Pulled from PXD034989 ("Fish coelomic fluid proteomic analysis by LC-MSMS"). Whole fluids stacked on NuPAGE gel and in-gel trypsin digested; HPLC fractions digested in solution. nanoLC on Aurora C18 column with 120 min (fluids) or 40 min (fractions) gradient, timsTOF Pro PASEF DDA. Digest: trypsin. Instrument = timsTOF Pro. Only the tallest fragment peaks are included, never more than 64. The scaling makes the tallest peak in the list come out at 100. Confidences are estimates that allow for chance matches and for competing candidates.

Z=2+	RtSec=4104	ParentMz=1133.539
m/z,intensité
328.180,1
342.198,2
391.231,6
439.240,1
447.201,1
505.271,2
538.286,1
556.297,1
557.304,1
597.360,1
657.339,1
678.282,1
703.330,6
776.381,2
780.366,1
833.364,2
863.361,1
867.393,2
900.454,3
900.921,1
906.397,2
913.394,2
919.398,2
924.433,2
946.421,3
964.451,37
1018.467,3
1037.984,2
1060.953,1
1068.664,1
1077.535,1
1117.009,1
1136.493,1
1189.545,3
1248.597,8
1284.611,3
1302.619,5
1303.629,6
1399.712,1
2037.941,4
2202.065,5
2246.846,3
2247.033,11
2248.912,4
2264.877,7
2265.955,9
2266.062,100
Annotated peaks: 342.198 b3; 391.231 y3; 505.271 y4; 538.286 b5-H2O; 556.297 b5; 703.330 b6; 780.366 y6; 867.393 y7; 900.454 y8-CH4SO; 913.394 y16++; 919.398 b8; 946.421 y8-H2O; 964.451 y8; 1018.467 b9; 1077.535 y9; 1189.545 b11; 1248.597 y11; 1284.611 b12-H2O; 1302.619 b12; 1303.629 b12 iso1; 2037.941 y18; 2266.062 parent
Best hit: VEIVDM(ox)TDVNGIPSM(ox)QNPFK (confidence 99%)
Calculated mass: 2265.0657 Da | Explained intensity: 75% | Bonds covered: 13 of 19 | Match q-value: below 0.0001 | Observed mass: 2265.063 Da | Order not fixed by the main ion series: V1-E2, T7-D8, N10-G11, M15-Q16, P18-K20